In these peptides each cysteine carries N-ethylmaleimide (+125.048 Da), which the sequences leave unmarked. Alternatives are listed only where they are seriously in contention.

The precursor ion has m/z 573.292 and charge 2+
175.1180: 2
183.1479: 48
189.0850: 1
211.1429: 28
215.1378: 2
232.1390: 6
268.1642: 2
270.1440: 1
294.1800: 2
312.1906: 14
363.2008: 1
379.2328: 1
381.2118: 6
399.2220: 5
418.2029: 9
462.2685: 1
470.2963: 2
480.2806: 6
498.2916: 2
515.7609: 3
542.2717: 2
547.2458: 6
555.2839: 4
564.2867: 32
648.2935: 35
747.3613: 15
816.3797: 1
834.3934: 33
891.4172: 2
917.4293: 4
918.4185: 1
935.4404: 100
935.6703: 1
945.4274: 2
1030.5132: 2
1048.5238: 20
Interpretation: PLTSVTEGEGR, 99%
Modified residues: none
Intensity explained: 96%
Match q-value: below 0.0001
Order not fixed by the main ion series: G8-E9
What each peak is: y1 175.1180, a2 183.1479, internal-TS 189.0850, b2 211.1429, internal-LT 215.1378, y2 232.1390, b3-H2O 294.1800, b3 312.1906, b4-H2O 381.2118, b4 399.2220, y4 418.2029, a5 470.2963, b5-H2O 480.2806, b5 498.2916, y10-H2O²⁺ 515.7609, y5 547.2458, parent-H2O²⁺ 564.2867, y6 648.2935, y7 747.3613, y8-H2O 816.3797, y8 834.3934, y9-H2O 917.4293, y9-NH3 918.4185, y9 935.4404, y10-H2O 1030.5132, y10 1048.5238

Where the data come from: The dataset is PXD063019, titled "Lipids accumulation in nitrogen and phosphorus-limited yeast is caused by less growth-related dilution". Species listed for the study: Yarrowia lipolytica and Rhodotorula toruloides. Recorded for this sample: strain: IFO0880; material: cells; method: label-free data-dependent acquisition, Orbitrap Fusion Lumos. Proteins were digested with trypsin. Ions fragmented via HCD.